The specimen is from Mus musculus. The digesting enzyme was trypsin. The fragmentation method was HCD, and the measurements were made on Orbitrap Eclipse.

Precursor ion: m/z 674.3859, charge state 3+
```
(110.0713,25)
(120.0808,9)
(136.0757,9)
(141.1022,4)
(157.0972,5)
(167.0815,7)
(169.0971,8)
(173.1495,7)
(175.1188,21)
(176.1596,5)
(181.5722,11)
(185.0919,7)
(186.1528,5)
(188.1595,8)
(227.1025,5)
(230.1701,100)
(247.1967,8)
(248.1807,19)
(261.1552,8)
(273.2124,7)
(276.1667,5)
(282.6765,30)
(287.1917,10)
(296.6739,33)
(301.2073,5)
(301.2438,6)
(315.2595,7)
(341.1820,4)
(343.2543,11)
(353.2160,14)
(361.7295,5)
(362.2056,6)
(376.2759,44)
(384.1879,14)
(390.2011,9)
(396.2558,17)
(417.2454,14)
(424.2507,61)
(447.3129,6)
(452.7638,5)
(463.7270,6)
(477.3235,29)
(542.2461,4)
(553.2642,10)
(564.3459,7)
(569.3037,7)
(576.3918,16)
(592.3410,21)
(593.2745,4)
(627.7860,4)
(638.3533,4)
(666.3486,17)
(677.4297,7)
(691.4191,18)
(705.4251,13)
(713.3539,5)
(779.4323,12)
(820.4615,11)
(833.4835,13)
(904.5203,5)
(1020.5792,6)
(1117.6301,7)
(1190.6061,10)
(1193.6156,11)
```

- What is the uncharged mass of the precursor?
  The expression (m/z − 1.00728) × 3 evaluates to 2020.136 Da.

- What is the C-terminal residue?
  Lysine, symbol K.

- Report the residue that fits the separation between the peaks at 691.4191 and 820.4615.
  The two peaks differ by 129.0424; this matches glutamate (E), residue mass 129.0426.

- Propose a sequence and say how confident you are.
  [TMT6plex]-GHPALQAPSLEDVTK[TMT6plex] (secure)

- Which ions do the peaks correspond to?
  y1 at 376.2759, y2 at 477.3235, y3 at 576.3918, y4 at 691.4191, y5 at 820.4615, y7 at 1020.5792, y8 at 1117.6301, b1 at 287.1917, b2 at 424.2507, b3++ at 261.1552, b4 at 592.3410, b4++ at 296.6739, b5 at 705.4251, b5++ at 353.2160, b6 at 833.4835, b6++ at 417.2454, b7 at 904.5203, b7++ at 452.7638, a2 at 396.2558, a4 at 564.3459, a5 at 677.4297, PA-CO internal at 141.1022, PS-CO internal at 157.0972, PS-H2O internal at 167.0815, PA internal at 169.0971, PS internal at 185.0919, QAPS internal at 384.1879, PSLED internal at 542.2461, immonium H at 110.0713, tag ion at 230.1701

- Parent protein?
  Rho guanine nucleotide exchange factor 17 (Arhgef17, Q80U35), residues 986 to 1000.

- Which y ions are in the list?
  y1, y2, y3, y4, y5, y7 and y8.